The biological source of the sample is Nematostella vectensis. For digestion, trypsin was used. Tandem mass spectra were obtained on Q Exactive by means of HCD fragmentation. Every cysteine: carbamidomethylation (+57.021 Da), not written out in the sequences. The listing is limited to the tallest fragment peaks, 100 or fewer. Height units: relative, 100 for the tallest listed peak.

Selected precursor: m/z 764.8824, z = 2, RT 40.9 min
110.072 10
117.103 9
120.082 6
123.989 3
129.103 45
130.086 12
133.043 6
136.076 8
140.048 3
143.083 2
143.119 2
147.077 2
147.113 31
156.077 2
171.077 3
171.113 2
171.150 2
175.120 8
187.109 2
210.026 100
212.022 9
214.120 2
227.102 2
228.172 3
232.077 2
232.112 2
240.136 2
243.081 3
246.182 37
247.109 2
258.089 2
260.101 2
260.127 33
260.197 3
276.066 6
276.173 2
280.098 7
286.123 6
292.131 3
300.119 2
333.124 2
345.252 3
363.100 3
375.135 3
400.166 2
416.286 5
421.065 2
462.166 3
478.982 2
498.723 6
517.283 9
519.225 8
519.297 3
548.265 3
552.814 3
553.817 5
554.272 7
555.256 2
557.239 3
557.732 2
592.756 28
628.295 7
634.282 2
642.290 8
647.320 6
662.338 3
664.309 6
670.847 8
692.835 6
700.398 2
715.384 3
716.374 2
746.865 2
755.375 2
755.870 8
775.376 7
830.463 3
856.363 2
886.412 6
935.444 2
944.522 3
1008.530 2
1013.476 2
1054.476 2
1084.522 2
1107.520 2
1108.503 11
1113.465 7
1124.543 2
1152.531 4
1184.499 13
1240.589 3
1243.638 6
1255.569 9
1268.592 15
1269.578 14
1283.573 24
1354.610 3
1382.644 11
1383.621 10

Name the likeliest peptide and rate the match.
MGPPSDRDQEAVVK
Probability: 0.99

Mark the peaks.
129.10: y(1)-H2O; 130.09: y(1)-NH3; 147.11: y(1); 228.17: y(2)-H2O; 246.18: y(2); 286.12: b(3); 300.12: internal PSD; 345.25: y(3); 416.29: y(4); 557.24: b(10)^2; 592.76: b(11)^2; 642.29: b(12)^2; 662.34: y(12)-NH3^2; 670.85: y(12)^2; 755.87: precursor-H2O^2; 856.36: b(8); 944.52: y(8); 1113.47: b(10); 1184.50: b(11); 1243.64: y(11); 1283.57: b(12); 1382.64: b(13)